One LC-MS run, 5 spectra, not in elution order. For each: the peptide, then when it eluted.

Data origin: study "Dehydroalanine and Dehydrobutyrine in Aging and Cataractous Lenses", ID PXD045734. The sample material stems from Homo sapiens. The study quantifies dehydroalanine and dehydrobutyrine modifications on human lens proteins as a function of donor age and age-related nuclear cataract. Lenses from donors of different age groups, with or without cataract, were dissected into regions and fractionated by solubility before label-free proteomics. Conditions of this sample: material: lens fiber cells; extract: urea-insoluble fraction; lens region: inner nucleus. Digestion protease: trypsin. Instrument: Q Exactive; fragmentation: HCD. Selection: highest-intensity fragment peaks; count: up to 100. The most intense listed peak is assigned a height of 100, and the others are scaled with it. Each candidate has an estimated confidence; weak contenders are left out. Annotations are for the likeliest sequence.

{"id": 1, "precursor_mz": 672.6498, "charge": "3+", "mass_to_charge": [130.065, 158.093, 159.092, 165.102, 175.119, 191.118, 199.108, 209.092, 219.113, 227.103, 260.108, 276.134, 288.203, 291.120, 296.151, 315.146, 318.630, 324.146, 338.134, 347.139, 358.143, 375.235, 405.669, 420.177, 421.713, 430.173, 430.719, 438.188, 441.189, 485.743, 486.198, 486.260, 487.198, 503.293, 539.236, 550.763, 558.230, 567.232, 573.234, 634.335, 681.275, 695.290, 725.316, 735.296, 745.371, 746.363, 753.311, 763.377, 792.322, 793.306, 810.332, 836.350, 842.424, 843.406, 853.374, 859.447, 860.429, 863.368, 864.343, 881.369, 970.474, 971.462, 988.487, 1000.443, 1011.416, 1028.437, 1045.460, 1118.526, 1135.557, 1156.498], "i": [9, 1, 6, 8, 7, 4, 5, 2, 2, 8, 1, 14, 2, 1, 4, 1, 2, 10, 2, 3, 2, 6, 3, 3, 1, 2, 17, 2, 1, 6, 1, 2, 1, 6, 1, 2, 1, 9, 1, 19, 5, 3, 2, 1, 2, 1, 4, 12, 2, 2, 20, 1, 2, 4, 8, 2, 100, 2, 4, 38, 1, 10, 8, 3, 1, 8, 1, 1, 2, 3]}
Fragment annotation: 158.093 -> y1-NH3, 159.092 -> imm. W, 175.119 -> y1, 191.118 -> int AF-CO, 199.108 -> int PQ(+0.98)-CO, 219.113 -> int AF, 227.103 -> int PQ(+0.98), 260.108 -> int MQ, 276.134 -> int FQ, 288.203 -> y2, 296.151 -> a2, 315.146 -> int WGA, 324.146 -> b2, 347.139 -> int MQS, 358.143 -> int PQ(+0.98)M, 375.235 -> y3, 405.669 -> b6 2+, 420.177 -> b3-H2O, 421.713 -> y7-H2O 2+, 430.173 -> int WNE, 430.719 -> y7 2+, 438.188 -> b3, 441.189 -> b7 2+, 485.743 -> y8-H2O 2+, 486.198 -> int QPQ(+0.98)M, 503.293 -> y4, 539.236 -> a4, 567.232 -> b4, 573.234 -> int PQ(+0.98)MQS, 634.335 -> y5, 725.316 -> a5, 735.296 -> b5-H2O, 745.371 -> y6-H2O, 753.311 -> b5, 763.377 -> y6, 792.322 -> b6-H2O, 793.306 -> b6-NH3, 810.332 -> b6, 842.424 -> y7-H2O, 843.406 -> y7-NH3, 853.374 -> a7, 860.429 -> y7, 864.343 -> b7-NH3, 881.369 -> b7, 970.474 -> y8-H2O, 971.462 -> y8-NH3, 988.487 -> y8, 1000.443 -> a8, 1011.416 -> b8-NH3, 1028.437 -> b8, 1118.526 -> y9-NH3, 1135.557 -> y9, 1156.498 -> b9
Best hit: HWNEWGAFQPQ(+0.98)MQSLR
Assignment confidence: near certain
Runners-up: n/a
Retention time: 53.1 min

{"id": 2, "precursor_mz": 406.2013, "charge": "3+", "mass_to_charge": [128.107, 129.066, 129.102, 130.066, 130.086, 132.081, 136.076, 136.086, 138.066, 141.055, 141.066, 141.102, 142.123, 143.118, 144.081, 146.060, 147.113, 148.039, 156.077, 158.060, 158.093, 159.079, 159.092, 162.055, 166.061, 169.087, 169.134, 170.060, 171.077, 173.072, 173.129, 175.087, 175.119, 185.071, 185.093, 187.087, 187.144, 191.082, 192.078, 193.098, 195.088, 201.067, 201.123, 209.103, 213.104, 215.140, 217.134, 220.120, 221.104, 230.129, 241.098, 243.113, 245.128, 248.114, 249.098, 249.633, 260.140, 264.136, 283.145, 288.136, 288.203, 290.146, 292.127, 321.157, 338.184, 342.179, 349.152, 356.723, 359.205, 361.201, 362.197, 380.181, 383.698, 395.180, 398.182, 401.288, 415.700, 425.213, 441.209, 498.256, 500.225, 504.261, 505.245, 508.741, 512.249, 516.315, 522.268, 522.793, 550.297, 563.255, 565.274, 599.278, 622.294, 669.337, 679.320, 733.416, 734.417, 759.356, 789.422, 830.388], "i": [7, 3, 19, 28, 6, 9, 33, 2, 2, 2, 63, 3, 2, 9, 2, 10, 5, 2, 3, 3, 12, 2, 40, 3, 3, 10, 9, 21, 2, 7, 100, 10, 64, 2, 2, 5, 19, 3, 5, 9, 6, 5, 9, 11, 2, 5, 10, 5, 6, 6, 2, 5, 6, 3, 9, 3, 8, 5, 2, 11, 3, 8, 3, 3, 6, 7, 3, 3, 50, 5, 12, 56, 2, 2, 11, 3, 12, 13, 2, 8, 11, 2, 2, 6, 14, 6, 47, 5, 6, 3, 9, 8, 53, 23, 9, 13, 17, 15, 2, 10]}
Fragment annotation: 158.093 -> y1-NH3, 159.092 -> imm. W, 173.129 -> a2, 175.119 -> y1, 195.088 -> int HG, 201.123 -> b2, 209.103 -> int AH, 290.146 -> y2, 359.205 -> a3, 380.181 -> y6 2+, 415.700 -> y7 2+, 500.225 -> y8-NH3 2+, 508.741 -> y8 2+, 565.274 -> y4, 622.294 -> y5, 759.356 -> y6, 830.388 -> y7
Best hit: SLWAHGFQDR
Assignment confidence: near certain
Runners-up: n/a
Retention time: 40.2 min

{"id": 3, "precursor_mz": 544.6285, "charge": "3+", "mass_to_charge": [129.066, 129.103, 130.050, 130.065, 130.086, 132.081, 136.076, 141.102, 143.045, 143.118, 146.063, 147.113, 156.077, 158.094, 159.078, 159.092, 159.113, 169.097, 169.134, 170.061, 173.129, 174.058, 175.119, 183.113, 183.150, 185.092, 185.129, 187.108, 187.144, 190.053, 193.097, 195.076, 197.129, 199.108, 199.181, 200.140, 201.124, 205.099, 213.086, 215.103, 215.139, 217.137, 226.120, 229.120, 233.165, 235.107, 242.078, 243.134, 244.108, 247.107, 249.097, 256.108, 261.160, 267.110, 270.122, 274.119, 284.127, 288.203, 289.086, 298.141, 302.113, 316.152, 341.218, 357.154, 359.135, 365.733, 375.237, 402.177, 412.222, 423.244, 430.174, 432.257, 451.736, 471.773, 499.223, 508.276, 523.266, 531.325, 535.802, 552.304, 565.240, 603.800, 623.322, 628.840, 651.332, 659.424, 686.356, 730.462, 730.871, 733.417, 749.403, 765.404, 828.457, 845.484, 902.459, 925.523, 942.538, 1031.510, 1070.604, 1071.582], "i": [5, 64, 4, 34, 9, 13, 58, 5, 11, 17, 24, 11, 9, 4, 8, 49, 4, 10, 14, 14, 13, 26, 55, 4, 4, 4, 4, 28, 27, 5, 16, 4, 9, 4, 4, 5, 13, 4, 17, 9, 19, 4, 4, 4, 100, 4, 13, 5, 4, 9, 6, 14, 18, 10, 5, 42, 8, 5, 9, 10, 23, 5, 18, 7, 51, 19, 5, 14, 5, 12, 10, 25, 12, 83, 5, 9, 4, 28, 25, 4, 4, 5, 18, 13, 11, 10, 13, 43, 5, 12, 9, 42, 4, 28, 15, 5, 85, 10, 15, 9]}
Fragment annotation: 158.094 -> y1-NH3, 159.092 -> imm. W, 175.119 -> y1, 226.120 -> int GAP, 233.165 -> a2, 261.160 -> b2, 284.127 -> int APN(+0.98), 288.203 -> y2, 359.135 -> int DWG, 365.733 -> y7 2+, 375.237 -> y3, 412.222 -> int PN(+0.98)AK, 423.244 -> y8 2+, 430.174 -> int DWGA, 432.257 -> y4, 471.773 -> y9 2+, 531.325 -> y5, 535.802 -> y11 2+, 628.840 -> y12 2+, 659.424 -> y6, 686.356 -> y13 2+, 730.462 -> y7, 828.457 -> y8-NH3, 845.484 -> y8, 942.538 -> y9, 1070.604 -> y11
Best hit: FLDWGAPN(+0.98)AKVGSLR
Assignment confidence: near certain
Runners-up: n/a
Retention time: 47.2 min

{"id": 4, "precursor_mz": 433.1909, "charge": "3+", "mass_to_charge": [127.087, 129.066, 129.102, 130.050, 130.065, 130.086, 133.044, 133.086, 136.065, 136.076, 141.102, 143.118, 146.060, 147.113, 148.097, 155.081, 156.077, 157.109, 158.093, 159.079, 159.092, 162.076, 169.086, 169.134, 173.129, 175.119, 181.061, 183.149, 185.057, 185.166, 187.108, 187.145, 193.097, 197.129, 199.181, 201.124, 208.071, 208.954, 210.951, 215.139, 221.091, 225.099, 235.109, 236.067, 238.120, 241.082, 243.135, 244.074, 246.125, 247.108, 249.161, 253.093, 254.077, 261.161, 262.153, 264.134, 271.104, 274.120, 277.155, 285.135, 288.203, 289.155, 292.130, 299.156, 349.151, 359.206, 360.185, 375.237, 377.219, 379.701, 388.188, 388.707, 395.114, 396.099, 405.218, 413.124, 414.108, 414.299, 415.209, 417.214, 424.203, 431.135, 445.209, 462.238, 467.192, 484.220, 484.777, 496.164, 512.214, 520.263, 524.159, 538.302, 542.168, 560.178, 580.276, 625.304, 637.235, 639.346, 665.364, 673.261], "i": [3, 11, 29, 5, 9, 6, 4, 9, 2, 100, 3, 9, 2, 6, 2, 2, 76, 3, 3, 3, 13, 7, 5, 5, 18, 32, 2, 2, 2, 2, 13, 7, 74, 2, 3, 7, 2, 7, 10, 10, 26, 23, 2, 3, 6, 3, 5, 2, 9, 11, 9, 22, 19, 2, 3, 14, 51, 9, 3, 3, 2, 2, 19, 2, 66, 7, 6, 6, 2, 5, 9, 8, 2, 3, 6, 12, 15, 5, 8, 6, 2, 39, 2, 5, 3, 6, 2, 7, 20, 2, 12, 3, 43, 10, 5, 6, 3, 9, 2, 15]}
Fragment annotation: 133.044 -> imm. C(cam), 136.076 -> imm. Y, 156.077 -> y1, 193.097 -> a2, 215.139 -> int LE-CO, 221.091 -> b2, 243.135 -> int LE, 249.161 -> int YI-CO, 253.093 -> y2-H2O, 264.134 -> int YQ-CO, 271.104 -> y2, 277.155 -> int YI, 292.130 -> int YQ, 349.151 -> b3, 413.124 -> y3-H2O, 431.135 -> y3, 484.220 -> a4, 512.214 -> b4, 542.168 -> y4-H2O, 560.178 -> y4, 625.304 -> b5, 673.261 -> y5
Best hit: GYQYILEC(+57.02)DH
Assignment confidence: near certain
Runners-up: n/a
Retention time: 41.4 min

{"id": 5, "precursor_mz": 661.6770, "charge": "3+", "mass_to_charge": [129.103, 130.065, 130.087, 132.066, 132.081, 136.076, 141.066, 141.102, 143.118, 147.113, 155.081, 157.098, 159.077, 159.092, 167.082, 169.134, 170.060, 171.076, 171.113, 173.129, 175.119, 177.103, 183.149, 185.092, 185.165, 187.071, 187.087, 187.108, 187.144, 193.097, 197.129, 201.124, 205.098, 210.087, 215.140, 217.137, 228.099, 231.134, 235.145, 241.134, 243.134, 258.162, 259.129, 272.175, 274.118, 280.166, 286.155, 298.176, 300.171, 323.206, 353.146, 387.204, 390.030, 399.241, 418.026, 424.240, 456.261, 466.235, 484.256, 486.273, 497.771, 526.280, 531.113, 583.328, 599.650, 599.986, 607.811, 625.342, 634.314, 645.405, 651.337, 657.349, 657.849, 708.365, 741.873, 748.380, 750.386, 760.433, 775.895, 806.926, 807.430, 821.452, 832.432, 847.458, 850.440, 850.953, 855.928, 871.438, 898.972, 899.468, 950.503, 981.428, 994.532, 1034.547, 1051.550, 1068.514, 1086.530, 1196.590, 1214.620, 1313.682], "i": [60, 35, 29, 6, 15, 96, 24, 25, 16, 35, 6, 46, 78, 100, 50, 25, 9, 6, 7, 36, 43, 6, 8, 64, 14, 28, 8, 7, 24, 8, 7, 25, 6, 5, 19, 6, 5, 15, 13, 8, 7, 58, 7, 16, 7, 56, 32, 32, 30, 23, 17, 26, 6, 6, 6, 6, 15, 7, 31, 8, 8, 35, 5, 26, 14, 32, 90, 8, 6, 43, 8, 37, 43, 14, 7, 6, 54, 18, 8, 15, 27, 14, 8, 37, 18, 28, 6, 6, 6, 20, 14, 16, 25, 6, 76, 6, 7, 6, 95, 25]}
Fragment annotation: 129.103 -> y1-H2O, 130.087 -> y1-NH3, 136.076 -> imm. Y, 147.113 -> y1, 157.098 -> int VG, 159.077 -> a2, 159.092 -> imm. W, 167.082 -> int PS-H2O, 173.129 -> int SL-CO, 177.103 -> int GF-CO, 185.092 -> int PS, 187.071 -> b2, 187.108 -> y4-NH3 2+, 201.124 -> int SL, 205.098 -> int GF, 258.162 -> int WV-CO, 272.175 -> int LW-CO, 280.166 -> int PSL-H2O, 286.155 -> int WV, 298.176 -> int PSL, 300.171 -> int LW, 323.206 -> y6 2+, 353.146 -> b4-H2O, 387.204 -> int SLW, 399.241 -> int LWV, 424.240 -> y8 2+, 466.235 -> b5-H2O, 484.256 -> int PSLW, 486.273 -> int SLWV, 497.771 -> y9 2+, 526.280 -> y10 2+, 583.328 -> int PSLWV, 599.650 -> y16 3+, 607.811 -> y11 2+, 645.405 -> y6, 657.349 -> y12 2+, 657.849 -> y12 2+ M+1, 741.873 -> y13-NH3 2+, 750.386 -> y13 2+, 760.433 -> y7, 806.926 -> y14 2+, 807.430 -> y14 2+ M+1, 847.458 -> y8, 850.440 -> y15 2+, 898.972 -> y16 2+, 994.532 -> y9, 1051.550 -> y10, 1214.620 -> y11, 1313.682 -> y12
Best hit: DAPSLWVYGFSDRVGSVK
Assignment confidence: near certain
Runners-up: n/a
Retention time: 53.9 min